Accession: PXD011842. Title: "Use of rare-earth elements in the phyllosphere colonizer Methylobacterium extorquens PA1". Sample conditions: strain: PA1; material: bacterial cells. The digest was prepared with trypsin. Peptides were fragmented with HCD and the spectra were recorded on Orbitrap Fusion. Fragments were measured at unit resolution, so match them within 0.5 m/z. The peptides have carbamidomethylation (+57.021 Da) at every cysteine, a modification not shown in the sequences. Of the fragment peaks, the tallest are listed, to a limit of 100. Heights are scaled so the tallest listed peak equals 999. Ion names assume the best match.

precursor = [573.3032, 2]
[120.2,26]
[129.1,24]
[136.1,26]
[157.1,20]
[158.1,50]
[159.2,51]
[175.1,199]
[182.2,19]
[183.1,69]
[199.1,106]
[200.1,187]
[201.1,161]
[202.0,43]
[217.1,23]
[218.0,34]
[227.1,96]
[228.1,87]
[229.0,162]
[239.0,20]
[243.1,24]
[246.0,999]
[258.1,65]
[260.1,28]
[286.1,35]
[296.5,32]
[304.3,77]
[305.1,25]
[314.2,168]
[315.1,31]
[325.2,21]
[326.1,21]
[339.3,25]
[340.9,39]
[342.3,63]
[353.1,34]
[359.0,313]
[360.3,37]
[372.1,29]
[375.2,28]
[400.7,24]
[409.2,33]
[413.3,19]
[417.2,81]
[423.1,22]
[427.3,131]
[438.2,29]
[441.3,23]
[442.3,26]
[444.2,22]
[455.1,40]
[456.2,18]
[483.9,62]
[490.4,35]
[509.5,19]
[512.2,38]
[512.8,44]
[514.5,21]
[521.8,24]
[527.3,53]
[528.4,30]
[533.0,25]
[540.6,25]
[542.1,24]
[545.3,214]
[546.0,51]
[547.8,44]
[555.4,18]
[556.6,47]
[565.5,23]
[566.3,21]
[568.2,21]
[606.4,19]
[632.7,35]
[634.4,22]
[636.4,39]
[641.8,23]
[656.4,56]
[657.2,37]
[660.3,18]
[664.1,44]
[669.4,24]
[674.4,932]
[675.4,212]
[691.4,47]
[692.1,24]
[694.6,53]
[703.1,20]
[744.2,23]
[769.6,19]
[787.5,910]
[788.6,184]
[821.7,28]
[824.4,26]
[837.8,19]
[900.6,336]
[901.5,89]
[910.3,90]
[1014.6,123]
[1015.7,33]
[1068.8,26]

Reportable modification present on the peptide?
Nope.

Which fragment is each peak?
  175.1 y1 +R
  304.3 y2 +E
  417.2 y3 +L
  545.3 y4 +Q
  674.4 y5 +E
  787.5 y6 +I
  900.6 y7 +I
  1014.6 y8 +N
  246.0 b2 +MN
  359.0 b3 +I
  157.1 y1-18
  158.1 y1-17
  527.3 y4-18
  656.4 y5-18
  229.0 b2-17
  342.3 b3-17
  824.4 b7-18
  218.0 a2
  675.4 y5 isotope
  788.6 y6 isotope
  901.5 y7 isotope
  1015.7 y8 isotope

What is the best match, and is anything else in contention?
MNIIEQLER (secure)

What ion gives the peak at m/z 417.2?
You are looking at y3 at m/z 417.2, which corresponds to the last 3 residues (LER), charge 1+.